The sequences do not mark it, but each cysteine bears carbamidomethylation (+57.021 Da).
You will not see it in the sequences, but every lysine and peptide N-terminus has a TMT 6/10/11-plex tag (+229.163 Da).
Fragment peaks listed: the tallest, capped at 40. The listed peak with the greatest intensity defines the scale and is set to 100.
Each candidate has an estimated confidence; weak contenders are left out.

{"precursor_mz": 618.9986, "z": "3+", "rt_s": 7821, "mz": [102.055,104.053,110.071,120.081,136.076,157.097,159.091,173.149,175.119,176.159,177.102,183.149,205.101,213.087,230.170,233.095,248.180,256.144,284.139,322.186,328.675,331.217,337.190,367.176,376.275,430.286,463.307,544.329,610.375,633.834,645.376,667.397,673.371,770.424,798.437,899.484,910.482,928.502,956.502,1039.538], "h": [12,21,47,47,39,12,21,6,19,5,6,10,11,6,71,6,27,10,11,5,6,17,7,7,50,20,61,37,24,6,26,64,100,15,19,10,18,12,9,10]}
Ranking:
1. TVNEPWTMGFSK (confidence 0.99)
Modifications: only the fixed ones | Elemental formula: C79[13C]8H133N17[15N]2O23S | Monoisotopic mass: 1853.9752 Da | Mass error: -0.6 ppm | Share of listed intensity explained: 75% | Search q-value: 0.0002 | Source protein: Cap-specific mRNA (nucleoside-2'-O-)-methyltransferase 1 (Cmtr1, Q9DBC3) | Position in protein: 752-763 | Measured neutral mass: 1853.974 Da
Peak identities: 102.055 (imm. E); 104.053 (imm. M); 120.081 (imm. F); 159.091 (imm. W); 205.101 (int. TM-28); 230.170 (tag ion); 233.095 (int. TM); 256.144 (int. PW-28); 284.139 (int. PW); 331.217 (b1); 376.275 (y1); 430.286 (b2); 463.307 (y2); 544.329 (b3); 610.375 (y3); 645.376 (a4); 667.397 (y4); 673.371 (b4); 770.424 (b5); 798.437 (y5); 899.484 (y6); 928.502 (a6); 956.502 (b6); 1039.538 (b7-18)

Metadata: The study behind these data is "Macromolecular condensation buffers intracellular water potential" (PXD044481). Origin (species): Mus musculus. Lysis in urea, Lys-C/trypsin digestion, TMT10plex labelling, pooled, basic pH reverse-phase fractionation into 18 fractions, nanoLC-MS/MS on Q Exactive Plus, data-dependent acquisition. Conditions of this sample: material: primary lung fibroblasts; tmt channels: control, hypoosmotic, hyperosmotic, low temperature, high temperature (duplicates) mixed in one run. The proteins were cleaved with trypsin. Spectra were acquired by HCD fragmentation.